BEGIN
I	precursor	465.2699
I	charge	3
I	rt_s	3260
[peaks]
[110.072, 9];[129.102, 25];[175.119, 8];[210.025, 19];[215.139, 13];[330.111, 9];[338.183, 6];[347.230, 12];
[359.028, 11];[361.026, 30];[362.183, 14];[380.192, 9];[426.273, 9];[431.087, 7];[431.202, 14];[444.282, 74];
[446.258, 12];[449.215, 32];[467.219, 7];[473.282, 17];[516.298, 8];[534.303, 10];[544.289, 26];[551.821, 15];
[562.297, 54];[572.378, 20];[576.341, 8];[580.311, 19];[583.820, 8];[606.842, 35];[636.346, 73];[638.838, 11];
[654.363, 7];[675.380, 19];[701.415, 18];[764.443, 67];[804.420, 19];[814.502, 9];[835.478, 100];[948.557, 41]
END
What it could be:
- ELHSLLEKPSLK (90%)
Precursor error: -7.0 ppm; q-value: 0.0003; Taxon: Chlamydomonas reinhardtii; Neutral mass: 1392.788 Da
Fragment ions: {"imm(H)": 110.072, "y1-H2O": 129.102, "a2": 215.139, "internal-LHS": 338.183, "y3": 347.230, "b3-H2O": 362.183, "b3": 380.192, "y4-H2O": 426.273, "y4": 444.282, "b4-H2O": 449.215, "b4": 467.219, "b5-H2O": 562.297, "y5": 572.378, "y10++": 576.341, "b5": 580.311, "b6-H2O": 675.380, "y6": 701.415, "b7-H2O": 804.420, "y7": 814.502}

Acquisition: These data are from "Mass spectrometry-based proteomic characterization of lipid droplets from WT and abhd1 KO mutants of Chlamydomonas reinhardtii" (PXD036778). The sample was taken from Chlamydomonas reinhardtii. Recorded for this sample: material: isolated lipid droplets; treatment: nitrogen starvation; genotype: abhd1-2 knockout. The enzyme used for digestion was trypsin. What were the spectra measured on? Q Exactive HF.